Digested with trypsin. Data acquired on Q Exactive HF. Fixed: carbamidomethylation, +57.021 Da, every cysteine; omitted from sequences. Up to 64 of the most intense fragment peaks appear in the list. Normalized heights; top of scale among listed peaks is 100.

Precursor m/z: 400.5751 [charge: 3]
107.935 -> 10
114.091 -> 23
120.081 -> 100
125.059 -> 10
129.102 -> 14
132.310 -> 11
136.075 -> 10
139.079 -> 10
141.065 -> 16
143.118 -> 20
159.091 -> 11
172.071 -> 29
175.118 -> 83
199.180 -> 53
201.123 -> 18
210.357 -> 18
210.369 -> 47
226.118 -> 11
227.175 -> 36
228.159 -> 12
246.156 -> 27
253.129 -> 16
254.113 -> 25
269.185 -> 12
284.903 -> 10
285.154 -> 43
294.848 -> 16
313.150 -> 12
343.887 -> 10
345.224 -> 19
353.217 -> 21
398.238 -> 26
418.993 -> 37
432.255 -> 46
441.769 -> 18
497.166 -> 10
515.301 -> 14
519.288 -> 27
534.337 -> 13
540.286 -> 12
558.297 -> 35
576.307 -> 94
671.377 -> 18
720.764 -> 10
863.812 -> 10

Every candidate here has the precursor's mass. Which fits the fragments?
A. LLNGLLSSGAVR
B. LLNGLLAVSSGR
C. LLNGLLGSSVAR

LLNGLLGSSVAR, candidate C. b and y ions matched: 5 for A, 4 for B and 8 for C.

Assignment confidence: 99%
Peak assignments: 175.118 (y1); 246.156 (y2); 345.224 (y3); 432.255 (y4); 519.288 (y5); 576.307 (y6); 227.175 (b2); 398.238 (b4); 558.297 (y6-H2O); 671.377 (y7-H2O); 199.180 (a2); 172.071 (int(NG)); 285.154 (int(LNG))